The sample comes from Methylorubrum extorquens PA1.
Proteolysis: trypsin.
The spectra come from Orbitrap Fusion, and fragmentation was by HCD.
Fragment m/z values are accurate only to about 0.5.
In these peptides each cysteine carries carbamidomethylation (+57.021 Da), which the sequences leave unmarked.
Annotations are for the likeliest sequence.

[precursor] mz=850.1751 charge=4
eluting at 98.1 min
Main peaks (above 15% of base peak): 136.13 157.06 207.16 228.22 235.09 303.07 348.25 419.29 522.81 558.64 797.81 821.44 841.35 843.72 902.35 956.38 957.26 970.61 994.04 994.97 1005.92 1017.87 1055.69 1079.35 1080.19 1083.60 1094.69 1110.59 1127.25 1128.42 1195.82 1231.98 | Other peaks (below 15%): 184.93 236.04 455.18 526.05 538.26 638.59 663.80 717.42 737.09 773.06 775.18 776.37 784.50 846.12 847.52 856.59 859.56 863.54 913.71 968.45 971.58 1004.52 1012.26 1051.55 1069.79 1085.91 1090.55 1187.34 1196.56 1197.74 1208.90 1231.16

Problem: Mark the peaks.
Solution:
- y6, 784.50
- y8, 970.61
- y9, 1083.60
- y15^2, 863.54
- y19^2, 1069.79
- y20^2, 1127.25
- y21^2, 1195.82
- y21^3, 797.81
- y22^2, 1231.16
- y22^3, 821.44
- y25^3, 956.38
- y26^3, 994.04
- y27^3, 1017.87
- y28^3, 1055.69
- b2, 235.09
- b3, 348.25
- b4, 419.29
- a2, 207.16
- Imm-Y, 136.13
- y8 isotope, 971.58

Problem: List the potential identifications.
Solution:
  YALALYELAHDQGQVDDVAKNLDAFDALYR (confidence 0.99)

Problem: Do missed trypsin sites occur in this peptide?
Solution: n = 1; after K20.